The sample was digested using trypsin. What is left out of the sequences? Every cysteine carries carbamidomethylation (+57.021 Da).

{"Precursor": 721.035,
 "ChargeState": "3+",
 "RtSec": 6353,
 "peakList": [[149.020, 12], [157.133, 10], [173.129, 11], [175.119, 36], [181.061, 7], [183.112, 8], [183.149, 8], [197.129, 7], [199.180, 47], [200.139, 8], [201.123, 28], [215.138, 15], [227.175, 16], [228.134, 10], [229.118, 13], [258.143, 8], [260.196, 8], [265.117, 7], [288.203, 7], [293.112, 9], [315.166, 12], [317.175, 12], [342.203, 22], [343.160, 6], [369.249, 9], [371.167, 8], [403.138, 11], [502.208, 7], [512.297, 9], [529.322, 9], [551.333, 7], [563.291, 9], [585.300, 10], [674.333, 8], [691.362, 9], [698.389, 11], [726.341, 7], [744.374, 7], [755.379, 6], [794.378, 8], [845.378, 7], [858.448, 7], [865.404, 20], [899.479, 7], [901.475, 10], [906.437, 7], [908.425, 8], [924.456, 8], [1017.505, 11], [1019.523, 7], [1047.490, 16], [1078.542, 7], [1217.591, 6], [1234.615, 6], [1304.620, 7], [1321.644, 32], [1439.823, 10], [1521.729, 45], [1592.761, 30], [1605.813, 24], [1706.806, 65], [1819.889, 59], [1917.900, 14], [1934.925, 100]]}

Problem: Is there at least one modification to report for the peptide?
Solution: No, there is none to report.

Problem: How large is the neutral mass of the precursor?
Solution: Multiplying (m/z − 1.00728) by 3 gives a neutral mass of 2160.083 Da.

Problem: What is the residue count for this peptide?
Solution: Number of residues: 19.

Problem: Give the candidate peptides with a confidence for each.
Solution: LIDINAAESGIYENEPTRR
Estimated confidence: very high

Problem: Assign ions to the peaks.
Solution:
175.119: y1
199.180: a2
200.139: IN-CO internal
201.123: ID-CO internal
227.175: b2
228.134: IN internal
229.118: ID internal
258.143: SGI internal
265.117: YE-CO internal
293.112: YE internal
342.203: b3
343.160: DIN internal
512.297: y4-NH3
529.322: y4
755.379: y6-NH3
1047.490: y8-NH3
1217.591: y10-NH3
1234.615: y10
1304.620: y11-NH3
1321.644: y11
1521.729: y13
1592.761: y14
1706.806: y15
1819.889: y16
1917.900: y17-NH3
1934.925: y17

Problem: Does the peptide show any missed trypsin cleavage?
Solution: 1, located after R18.

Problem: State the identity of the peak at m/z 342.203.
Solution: At m/z 342.203: b3, corresponding to the first 3 residues (LID), charge 1+.

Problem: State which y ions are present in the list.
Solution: y1, y4, y10, y11, y13, y14, y15, y16 and y17.